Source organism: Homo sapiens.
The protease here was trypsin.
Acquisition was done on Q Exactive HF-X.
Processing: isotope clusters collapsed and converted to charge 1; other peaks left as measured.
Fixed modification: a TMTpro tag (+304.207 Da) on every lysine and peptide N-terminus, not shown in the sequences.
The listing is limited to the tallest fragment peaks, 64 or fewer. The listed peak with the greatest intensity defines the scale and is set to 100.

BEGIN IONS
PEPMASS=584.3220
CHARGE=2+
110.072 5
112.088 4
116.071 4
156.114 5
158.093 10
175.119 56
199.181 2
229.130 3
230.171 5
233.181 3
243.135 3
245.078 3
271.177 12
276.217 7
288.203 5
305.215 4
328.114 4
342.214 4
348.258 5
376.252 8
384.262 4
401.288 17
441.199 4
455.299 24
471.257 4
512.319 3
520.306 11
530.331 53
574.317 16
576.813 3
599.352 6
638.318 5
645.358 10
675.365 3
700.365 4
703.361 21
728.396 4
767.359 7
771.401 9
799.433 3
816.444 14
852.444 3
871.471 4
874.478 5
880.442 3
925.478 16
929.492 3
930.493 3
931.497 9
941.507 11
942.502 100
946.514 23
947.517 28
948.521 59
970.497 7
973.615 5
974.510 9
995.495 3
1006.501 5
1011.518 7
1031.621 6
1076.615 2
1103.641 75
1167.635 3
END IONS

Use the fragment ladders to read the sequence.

The precursor ion at m/z 584.3220 carries charge 2+, so its neutral mass is 1166.629 Da.

y ladder, starting at 19.018 for water plus a proton, read from the C-terminus:
y1 175.119: +156.101 = R
y2 288.203: +113.084 = L/I
y3 401.288: +113.085 = L/I
y4 530.331: +129.043 = E
y5 645.358: +115.027 = D
Remainder from the last y ion to MH+: 522.28 = a gap that could be A + M(+15.99), or M + S, after taking off the terminal +304.21

The b-ion series, read from the N-terminus, with a start of 1.007 (one proton):
b1 376.252: +375.245 = A with the terminal +304.21
b3 638.318: +262.066 = a gap that could be D + M(+15.99), or M + M
b4 767.359: +129.041 = E
b5 880.442: +113.083 = L/I
Step from the final b ion to the whole peptide (MH+ - H2O): 269.18 = a gap that could be L/I + R

Between the cleavages of b 376.252 and y 645.358, by the precursor mass: 147.03 = M(+15.99)

The matching sequence is AM(+15.99)DELLR, which has a calculated mass of 1166.629 Da. Telling L from I takes more than these masses.

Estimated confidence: very strong, 99%
Ions assigned: {"175.119": "y1", "288.203": "y2", "401.288": "y3", "530.331": "y4", "645.358": "y5", "376.252": "b1", "638.318": "b3", "767.359": "b4", "880.442": "b5", "158.093": "y1-NH3", "271.177": "y2-NH3", "384.262": "y3-NH3", "512.319": "y4-H2O", "728.396": "y6-CH4SO", "574.317": "b3-CH4SO", "703.361": "b4-CH4SO", "816.444": "b5-CH4SO", "348.258": "a1", "852.444": "a5", "1167.635": "p", "112.088": "R-NH3 immonium", "305.215": "intact tag"}